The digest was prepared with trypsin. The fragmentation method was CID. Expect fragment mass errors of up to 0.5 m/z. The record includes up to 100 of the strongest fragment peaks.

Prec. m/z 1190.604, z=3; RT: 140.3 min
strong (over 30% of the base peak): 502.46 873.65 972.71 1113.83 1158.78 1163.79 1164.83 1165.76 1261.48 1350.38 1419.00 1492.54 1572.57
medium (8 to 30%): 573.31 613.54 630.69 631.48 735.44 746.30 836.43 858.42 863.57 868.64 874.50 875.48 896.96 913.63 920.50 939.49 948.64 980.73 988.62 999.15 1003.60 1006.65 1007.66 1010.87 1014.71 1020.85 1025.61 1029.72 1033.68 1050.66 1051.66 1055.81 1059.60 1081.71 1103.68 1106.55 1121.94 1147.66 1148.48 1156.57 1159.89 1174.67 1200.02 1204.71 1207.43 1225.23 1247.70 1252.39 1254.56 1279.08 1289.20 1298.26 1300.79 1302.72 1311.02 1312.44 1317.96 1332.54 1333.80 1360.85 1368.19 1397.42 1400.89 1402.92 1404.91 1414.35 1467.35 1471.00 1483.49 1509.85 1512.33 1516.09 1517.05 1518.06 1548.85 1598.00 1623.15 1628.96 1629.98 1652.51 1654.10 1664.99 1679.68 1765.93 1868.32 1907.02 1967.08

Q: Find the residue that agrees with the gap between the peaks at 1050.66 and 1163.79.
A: Here the gap is 113.13, a match for leucine or isoleucine (L/I) with its residue mass of 113.08.

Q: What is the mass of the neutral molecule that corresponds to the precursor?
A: The value is 3568.790 Da, the product of (m/z − 1.00728) and 3.

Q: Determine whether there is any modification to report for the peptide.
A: Yes. Modification list: a heavy SILAC label on K30.

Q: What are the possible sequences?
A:
#1 SYSHIFTTLLPSSETNYLLDEWVLEEPHLK(+8.01), secure

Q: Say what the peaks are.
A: 1163.79 (b(10)), 1164.83 (b(10) M+1), 972.71 (y(8)), 1158.78 (y(9)), 873.65 (y(7)), 502.46 (y(4)), 1368.19 (y(23)^2), 1159.89 (y(9) M+1), 735.44 (b(6)), 1402.92 (y(11)), 1050.66 (b(9)), 613.54 (y(5)-H2O), 631.48 (y(5)), 836.43 (b(7)), 1628.96 (y(13)), 874.50 (y(7) M+1), 1664.99 (b(15)), 1051.66 (b(9) M+1)

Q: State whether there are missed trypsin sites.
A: Zero.

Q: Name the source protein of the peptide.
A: ribonucleoside-diphosphate reductase (nrdF, A0A0H3K6R4), residues 98 to 127.

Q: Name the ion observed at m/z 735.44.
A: That's b(6) at m/z 735.44, in other words the first 6 residues (SYSHIF), charge 1+.